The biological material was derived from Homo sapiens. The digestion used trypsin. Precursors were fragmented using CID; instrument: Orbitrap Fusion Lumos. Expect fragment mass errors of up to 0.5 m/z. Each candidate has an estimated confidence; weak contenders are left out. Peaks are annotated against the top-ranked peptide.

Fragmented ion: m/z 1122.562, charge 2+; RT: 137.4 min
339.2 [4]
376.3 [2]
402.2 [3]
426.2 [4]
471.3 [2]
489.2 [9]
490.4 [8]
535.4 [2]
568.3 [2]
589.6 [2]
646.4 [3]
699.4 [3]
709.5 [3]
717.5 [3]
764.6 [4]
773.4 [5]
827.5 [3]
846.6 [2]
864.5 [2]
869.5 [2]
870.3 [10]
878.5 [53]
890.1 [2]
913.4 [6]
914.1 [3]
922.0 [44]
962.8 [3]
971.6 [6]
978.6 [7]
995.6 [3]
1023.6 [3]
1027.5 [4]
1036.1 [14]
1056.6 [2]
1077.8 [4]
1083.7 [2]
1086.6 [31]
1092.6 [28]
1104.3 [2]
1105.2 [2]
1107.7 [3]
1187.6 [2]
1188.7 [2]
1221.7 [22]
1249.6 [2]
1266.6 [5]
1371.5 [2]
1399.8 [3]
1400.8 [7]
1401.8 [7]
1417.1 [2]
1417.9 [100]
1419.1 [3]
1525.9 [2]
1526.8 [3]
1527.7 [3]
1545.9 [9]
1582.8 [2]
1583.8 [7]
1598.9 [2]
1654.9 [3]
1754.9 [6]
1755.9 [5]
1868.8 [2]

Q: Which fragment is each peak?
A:
376.3 y1
402.2 b3
471.3 b4-18
489.2 b4
490.4 y2
568.3 b5-18
699.4 b6
709.5 y10^2
717.5 y4
773.4 y11^2
827.5 b7
846.6 y5-18
864.5 y5
878.5 y13^2
922.0 y14^2
971.6 y15^2
978.6 y6
995.6 a9
1023.6 b9
1036.1 y16^2
1107.7 y7
1221.7 y8
1249.6 b11-17
1266.6 b11
1399.8 y10-18
1400.8 y10-17
1401.8 y10-17 M+1
1417.9 y10
1545.9 y11
1754.9 b15
1868.8 b16

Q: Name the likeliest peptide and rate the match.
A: [Acetyl]-MEVSPLQPVNENM[Oxidation]QVNK[TMT6plex]
Probability correct: 0.99